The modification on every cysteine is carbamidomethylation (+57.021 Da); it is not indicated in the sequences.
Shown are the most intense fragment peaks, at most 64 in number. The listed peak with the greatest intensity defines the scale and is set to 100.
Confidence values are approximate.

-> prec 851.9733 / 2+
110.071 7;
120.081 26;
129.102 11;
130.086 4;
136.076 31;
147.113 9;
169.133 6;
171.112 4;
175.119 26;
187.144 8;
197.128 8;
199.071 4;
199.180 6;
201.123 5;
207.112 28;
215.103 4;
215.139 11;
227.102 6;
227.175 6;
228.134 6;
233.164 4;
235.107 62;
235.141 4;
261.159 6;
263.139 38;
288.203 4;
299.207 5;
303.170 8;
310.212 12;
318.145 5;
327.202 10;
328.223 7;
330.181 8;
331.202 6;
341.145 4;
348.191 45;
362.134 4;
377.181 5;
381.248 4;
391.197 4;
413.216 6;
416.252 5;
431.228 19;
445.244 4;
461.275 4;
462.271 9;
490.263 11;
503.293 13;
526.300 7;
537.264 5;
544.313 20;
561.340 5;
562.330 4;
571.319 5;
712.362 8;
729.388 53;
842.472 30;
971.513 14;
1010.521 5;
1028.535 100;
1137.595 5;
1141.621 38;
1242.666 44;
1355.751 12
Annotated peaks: {"175.119": "y1+", "288.203": "y2+", "503.293": "y4+", "729.388": "y6+", "842.472": "y7+", "971.513": "y8+", "1028.535": "y9+", "1141.621": "y10+", "571.319": "y10++", "1242.666": "y11+", "1355.751": "y12+", "235.107": "b2+", "348.191": "b3+", "461.275": "b4+", "712.362": "y6-NH3+", "1010.521": "y9-H2O+", "330.181": "b3-H2O+", "544.313": "b5-H2O+", "207.112": "a2+", "171.112": "internal-IG", "187.144": "internal-LT-CO", "197.128": "internal-LT-H2O", "199.180": "internal-LL-CO", "215.139": "internal-LT", "227.102": "internal-PE", "227.175": "internal-LL", "233.164": "internal-FL-CO", "261.159": "internal-FL", "310.212": "internal-LLT-H2O", "328.223": "internal-LLT", "341.145": "internal-PEN", "120.081": "imm(F)"}
Proposed sequence: SFLLTIGELPENTIR
Probability correct: 0.99
Other candidates: -
Precursor error: +1.1 ppm; Matched intensity: 71%; Bond coverage: 11 of 14; Neutral mass: 1701.932 Da

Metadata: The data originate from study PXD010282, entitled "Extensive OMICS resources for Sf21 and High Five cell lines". Species in the dataset: Spodoptera frugiperda and Trichoplusia ni. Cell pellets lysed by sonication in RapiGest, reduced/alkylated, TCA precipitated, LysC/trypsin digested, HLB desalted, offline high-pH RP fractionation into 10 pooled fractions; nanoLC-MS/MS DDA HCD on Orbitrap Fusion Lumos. Recorded for this sample: strain: Sf21; material: cells; extract: tryptic peptides, high pH reversed-phase prefractionated; method: MaxQuant Andromeda peak list, HCD FTMS. Protein digestion was performed with trypsin. The peak lists were processed by MaxQuant, which moves fragments of known charge to their 1+ m/z.